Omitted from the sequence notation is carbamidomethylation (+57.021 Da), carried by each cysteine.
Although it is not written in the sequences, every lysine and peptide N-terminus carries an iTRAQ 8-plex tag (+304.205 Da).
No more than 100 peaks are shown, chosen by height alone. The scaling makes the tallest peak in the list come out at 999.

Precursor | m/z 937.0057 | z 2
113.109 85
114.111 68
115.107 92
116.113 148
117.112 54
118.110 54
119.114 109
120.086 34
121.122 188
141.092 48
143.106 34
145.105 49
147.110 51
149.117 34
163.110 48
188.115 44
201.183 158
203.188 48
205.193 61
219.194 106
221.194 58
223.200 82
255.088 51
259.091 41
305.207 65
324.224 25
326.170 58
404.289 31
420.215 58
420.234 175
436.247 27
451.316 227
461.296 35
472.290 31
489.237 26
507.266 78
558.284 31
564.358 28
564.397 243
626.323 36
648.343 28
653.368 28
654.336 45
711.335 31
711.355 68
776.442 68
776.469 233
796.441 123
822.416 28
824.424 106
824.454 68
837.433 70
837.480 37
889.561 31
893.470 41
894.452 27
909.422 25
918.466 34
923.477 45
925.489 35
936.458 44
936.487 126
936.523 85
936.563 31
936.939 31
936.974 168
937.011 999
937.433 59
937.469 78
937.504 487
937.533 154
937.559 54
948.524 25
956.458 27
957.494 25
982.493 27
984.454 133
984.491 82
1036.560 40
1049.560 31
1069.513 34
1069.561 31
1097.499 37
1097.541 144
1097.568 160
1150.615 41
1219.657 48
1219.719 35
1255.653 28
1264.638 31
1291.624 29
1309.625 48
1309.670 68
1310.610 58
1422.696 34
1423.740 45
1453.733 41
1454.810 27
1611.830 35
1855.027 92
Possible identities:
- DSFGICIPDIK | 99%
PTMs: only the fixed ones
Theoretical neutral mass: 1872.0276 Da
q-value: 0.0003
Precursor neutral mass: 1871.997 Da
Annotated peaks: 937.011 [parent²⁺] | 564.397 [y2] | 776.469 [y4] | 451.316 [y1] | 121.122 [tag reporter] | 420.234 [b1] | 1097.568 [b7] | 116.113 [tag reporter] | 796.441 [a5] | 119.114 [tag reporter] | 115.107 [tag reporter] | 113.109 [tag reporter] | 984.491 [b6] | 507.266 [b2] | 114.111 [tag reporter] | 824.454 [b5] | 711.355 [b4] | 326.170 [internal IPD] | 118.110 [tag reporter] | 117.112 [tag reporter] | 1309.625 [b9] | 654.336 [b3] | 1219.719 [y8] | 1422.696 [b10] | 889.561 [y5] | 1069.561 [a7] | 1291.624 [b9-H2O]

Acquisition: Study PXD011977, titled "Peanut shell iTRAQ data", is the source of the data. The specimen is from Arachis hypogaea. enzyme=trypsin. The experiment used TripleTOF 5600 as its mass spectrometer.